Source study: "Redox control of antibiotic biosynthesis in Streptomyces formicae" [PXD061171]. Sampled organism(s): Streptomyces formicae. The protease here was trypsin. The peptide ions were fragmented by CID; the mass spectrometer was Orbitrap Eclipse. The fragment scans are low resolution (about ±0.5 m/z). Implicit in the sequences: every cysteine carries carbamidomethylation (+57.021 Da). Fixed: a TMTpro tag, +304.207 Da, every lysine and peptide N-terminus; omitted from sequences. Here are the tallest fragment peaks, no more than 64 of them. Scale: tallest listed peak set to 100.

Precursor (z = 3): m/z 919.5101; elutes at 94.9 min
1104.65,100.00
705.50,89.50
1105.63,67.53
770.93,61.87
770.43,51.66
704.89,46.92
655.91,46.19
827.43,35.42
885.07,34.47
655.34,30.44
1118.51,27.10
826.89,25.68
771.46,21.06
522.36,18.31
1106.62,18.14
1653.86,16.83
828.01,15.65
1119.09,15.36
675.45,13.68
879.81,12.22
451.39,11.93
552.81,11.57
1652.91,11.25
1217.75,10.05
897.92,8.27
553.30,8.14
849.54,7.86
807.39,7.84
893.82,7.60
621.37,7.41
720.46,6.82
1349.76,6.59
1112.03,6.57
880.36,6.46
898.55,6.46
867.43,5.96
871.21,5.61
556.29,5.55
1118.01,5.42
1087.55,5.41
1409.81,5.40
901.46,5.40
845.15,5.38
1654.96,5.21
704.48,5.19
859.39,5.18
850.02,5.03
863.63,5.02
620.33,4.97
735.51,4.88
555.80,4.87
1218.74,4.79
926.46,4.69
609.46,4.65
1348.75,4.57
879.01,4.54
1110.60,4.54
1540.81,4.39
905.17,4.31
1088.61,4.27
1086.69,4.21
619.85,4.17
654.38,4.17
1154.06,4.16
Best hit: LSEYEALQAVMLPSANNVAK (confidence 0.99)
Mods: only the fixed ones
Molecular formula: C110[13C]14H204N26[15N]4O37S
Error: +0.3 ppm
Intensity explained: 48%
Protein: serine-type D-Ala-D-Ala carboxypeptidase (KY5_3489c, A0A291QAI1)
Order not shown by the fragments: L1-E5, A6-L7, Q8-A9, P13-A15
Ion assignments:
451.39  y1
522.36  y2
552.81  y8++
609.46  y9++
621.37  y3
655.34  b9++
704.89  b10++
735.51  y4
770.43  b11++
827.43  b12++
849.54  y5
898.55  a5
926.46  b5
1086.69  y8-H2O
1087.55  y8-NH3
1088.61  y8-NH3 M+1
1104.65  y8
1105.63  y8 M+1
1110.60  b7
1118.51  b18++
1217.75  y9
1218.74  y9 M+1
1348.75  y10
1652.91  b12